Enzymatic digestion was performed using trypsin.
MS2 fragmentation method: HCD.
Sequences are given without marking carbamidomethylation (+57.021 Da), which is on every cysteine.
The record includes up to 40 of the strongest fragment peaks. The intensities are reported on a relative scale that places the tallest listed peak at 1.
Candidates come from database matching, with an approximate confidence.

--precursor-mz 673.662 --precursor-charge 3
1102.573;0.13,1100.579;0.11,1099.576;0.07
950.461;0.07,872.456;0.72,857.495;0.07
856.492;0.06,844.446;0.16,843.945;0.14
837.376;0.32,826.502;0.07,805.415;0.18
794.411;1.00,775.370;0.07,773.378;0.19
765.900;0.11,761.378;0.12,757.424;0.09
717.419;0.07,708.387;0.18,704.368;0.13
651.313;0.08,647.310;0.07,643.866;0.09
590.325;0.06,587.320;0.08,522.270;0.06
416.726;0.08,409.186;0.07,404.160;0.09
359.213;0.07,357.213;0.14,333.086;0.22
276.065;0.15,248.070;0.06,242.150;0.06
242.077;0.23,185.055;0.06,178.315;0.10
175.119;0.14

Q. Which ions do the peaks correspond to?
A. 794.411: y_14^2 | 872.456: y_16^2 | 333.086: b_3 | 708.387: y_12^2 | 844.446: y_15^2+i | 276.065: b_2 | 843.945: y_15^2 | 175.119: y_1 | 765.900: y_13^2 | 643.866: y_11^2 | 587.320: y_10^2 | 416.726: y_7^2 | 717.419: y_6 | 359.213: y_6^2 | 248.070: a_2 | 522.270: y_9-NH3^2

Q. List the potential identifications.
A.
#1 DCGVGDELLLDDGRVVMR	confident, 99%
Another precursor seems to contribute: YPGQVLVVAGDLTNSQTVR (3+, m/z 673.03): 590.325: y_5 | 704.368: y_6 | 757.424: b_7 | 805.415: y_7 | 856.492: b_8 | 1099.576: b_11